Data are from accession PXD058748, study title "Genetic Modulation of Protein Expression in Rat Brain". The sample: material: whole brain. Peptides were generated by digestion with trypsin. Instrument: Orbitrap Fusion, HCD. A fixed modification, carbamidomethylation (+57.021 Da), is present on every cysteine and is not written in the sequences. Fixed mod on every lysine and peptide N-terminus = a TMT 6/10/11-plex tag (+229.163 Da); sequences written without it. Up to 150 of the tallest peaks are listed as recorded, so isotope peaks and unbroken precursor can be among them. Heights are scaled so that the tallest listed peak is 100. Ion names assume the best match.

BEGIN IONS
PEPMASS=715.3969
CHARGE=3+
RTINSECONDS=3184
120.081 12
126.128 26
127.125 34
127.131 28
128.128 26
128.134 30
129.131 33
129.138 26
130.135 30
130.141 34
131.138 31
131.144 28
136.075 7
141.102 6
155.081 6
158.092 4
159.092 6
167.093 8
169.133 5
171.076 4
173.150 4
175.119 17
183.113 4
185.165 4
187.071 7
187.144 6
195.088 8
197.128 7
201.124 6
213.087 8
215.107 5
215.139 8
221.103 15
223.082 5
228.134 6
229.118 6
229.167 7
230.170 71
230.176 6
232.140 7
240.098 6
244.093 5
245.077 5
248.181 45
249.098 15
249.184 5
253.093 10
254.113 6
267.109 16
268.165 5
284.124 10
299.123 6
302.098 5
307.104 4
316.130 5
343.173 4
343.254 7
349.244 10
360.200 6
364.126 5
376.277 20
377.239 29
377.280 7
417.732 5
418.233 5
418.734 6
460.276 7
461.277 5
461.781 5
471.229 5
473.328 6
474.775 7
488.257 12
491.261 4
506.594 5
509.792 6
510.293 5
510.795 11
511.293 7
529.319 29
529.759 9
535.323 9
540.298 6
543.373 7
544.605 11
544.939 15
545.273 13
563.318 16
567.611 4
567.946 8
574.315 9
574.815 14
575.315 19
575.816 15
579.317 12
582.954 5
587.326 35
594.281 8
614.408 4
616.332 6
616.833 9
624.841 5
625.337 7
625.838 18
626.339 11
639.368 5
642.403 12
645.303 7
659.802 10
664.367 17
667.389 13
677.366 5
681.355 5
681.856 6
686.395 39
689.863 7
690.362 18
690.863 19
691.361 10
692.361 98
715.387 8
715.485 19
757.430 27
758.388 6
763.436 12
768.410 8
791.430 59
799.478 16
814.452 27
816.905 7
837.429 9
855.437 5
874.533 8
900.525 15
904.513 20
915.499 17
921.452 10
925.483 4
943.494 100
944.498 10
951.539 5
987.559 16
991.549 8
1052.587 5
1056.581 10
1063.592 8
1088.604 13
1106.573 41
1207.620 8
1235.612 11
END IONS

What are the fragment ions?
tag reporter = 126.128 | tag reporter = 127.125 | tag reporter = 127.131 | tag reporter = 128.128 | tag reporter = 128.134 | tag reporter = 129.131 | tag reporter = 129.138 | tag reporter = 130.135 | tag reporter = 130.141 | tag reporter = 131.138 | tag reporter = 131.144 | y(1)-NH3 = 158.092 | y(1) = 175.119 | cleaved tag = 230.170 | y(2) = 232.140 | internal DGE = 302.098 | y(3)-NH3 = 343.173 | b(1) = 343.254 | y(3) = 360.200 | y(4)-NH3 = 471.229 | y(4) = 488.257 | b(3) = 529.319 | y(5) = 587.326 | a(4) = 614.408 | b(4) = 642.403 | y(6) = 686.395 | b(5) = 757.430 | y(7) = 799.478 | b(6) = 814.452 | y(8) = 900.525 | a(7) = 915.499 | b(7)-H2O = 925.483 | b(7) = 943.494 | b(7) 13C = 944.498 | y(9) = 987.559 | b(8) = 1056.581 | y(10) = 1088.604

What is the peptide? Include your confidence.
LGELDGEITSTLVVQQGR, probability 99%

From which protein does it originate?
ADAM metallopeptidase domain 22 (Adam22, A0A8I5Y6E8), residues 611 to 628 (not unique: other genes encoding it, 2).

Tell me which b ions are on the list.
b1, b3, b4, b5, b6, b7 and b8.

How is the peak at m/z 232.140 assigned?
The peak at m/z 232.140 is y(2): the last 2 residues (GR), charge 1+.